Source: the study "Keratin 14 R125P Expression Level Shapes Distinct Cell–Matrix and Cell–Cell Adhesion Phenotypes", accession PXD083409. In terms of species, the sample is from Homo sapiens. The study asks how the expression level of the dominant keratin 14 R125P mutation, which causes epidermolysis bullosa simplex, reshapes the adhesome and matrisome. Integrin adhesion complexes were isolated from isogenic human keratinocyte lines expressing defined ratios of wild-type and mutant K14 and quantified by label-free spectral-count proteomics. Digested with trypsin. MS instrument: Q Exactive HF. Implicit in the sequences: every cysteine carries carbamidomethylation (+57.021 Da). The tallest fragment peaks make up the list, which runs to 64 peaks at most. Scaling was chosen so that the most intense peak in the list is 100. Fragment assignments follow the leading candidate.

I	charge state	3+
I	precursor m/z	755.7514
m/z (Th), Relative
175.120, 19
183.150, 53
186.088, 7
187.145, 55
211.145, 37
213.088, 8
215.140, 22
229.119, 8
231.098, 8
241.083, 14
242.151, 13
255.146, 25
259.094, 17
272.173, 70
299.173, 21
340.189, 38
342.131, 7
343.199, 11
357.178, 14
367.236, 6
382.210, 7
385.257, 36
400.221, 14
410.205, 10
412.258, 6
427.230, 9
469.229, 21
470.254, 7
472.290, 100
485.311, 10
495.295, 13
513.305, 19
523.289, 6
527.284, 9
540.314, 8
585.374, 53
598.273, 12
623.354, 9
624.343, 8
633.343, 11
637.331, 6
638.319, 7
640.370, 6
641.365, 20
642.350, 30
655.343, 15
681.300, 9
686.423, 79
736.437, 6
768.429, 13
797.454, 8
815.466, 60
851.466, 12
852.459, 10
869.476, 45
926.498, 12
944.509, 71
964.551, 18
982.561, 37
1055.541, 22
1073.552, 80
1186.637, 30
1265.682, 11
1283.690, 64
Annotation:
  175.120 y1 +R
  272.173 y2 +P
  385.257 y3 +L
  472.290 y4 +S
  585.374 y5 +L
  686.423 y6 +T
  815.466 y7 +E
  944.509 y8 +E
  1073.552 y9 +E
  1186.637 y10 +L
  1283.690 y11 +P
  642.350 y11^2+
  215.140 b2 +TL
  343.199 b3 +Q
  400.221 b4 +G
  513.305 b5 +L
  641.365 b6 +Q
  869.476 b8 +LD
  982.561 b9 +L
  255.146 y2-NH3
  797.454 y7-H2O
  926.498 y8-H2O
  1055.541 y9-H2O
  1265.682 y11-H2O
  633.343 y11-H2O^2+
  382.210 b4-H2O
  495.295 b5-H2O
  623.354 b6-H2O
  624.343 b6-NH3
  736.437 b7-H2O
  851.466 b8-H2O
  964.551 b9-H2O
  187.145 a2
  485.311 a5
  183.150 int LP-CO
  186.088 int QG
  211.145 int LP
  213.088 int ET-H2O
  229.119 int LD
  231.098 int ET
  241.083 int EE-H2O
  242.151 int LQ
  259.094 int EE
  299.173 int LQG
  340.189 int PLE
  357.178 int QLD
  412.258 int LQGL
  427.230 int QGLQ
  469.229 int PLEE
  598.273 int PLEEE
Leading candidate: TLQGLQLDLPLEEETLSLPR (0.99)
Modified residues: none
Chemical formula: C100H169N25O34
Bond coverage: 17 of 19
Protein: Laminin subunit beta-3 (LAMB3, Q13751)
Location: 661-680
Taxon: Homo sapiens
Order not fixed by the main ion series: T1-L2, L7-D8